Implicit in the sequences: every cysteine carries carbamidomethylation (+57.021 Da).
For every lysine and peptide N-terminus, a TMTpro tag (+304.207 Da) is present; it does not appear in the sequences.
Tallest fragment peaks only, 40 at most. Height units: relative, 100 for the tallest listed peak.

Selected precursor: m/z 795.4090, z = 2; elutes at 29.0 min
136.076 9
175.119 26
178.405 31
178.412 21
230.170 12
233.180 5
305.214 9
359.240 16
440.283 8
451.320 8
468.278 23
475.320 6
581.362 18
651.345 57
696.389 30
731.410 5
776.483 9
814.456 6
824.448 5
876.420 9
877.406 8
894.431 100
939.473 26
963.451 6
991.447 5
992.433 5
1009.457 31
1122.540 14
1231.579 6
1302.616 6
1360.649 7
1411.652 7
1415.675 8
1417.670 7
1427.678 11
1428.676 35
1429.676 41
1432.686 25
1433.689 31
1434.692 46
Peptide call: YLN[+0.9840]QDYEALR 0.99
PTMs: deamidation on N3; Chemical formula: C65[13C]7H109N15[15N]2O23; Monoisotopic mass: 1588.8058 Da; Mass error: -1.5 ppm; Share of listed intensity explained: 56%; Protein match: Calpain-2 catalytic subunit (CAPN2, P17655); Location: 27-36; Organism: Homo sapiens; Order not shown by the fragments: Y6-E7
Annotated peaks:
136.076	immonium Y
175.119	y1
305.214	whole tag
359.240	y3
440.283	a1
468.278	b1
581.362	b2
651.345	y5
696.389	b3
824.448	b4
876.420	y7-H2O
877.406	y7-NH3
894.431	y7
939.473	b5
991.447	y8-H2O
992.433	y8-NH3
1009.457	y8
1122.540	y9
1231.579	b7
1302.616	b8

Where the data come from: Sample origin: Homo sapiens. The sample: strain: HCT116; material: cell lysate; extract: soluble fraction after 48-58 °C heat gradient; multiplexed treatments: water control, O-acetyl-ADP-ribose, ADP-ribose, nicotinamide, NAD, AMP (1 mM each). The digesting enzyme was trypsin. For these measurements the instrument was Orbitrap Fusion Lumos and fragmentation was done by HCD.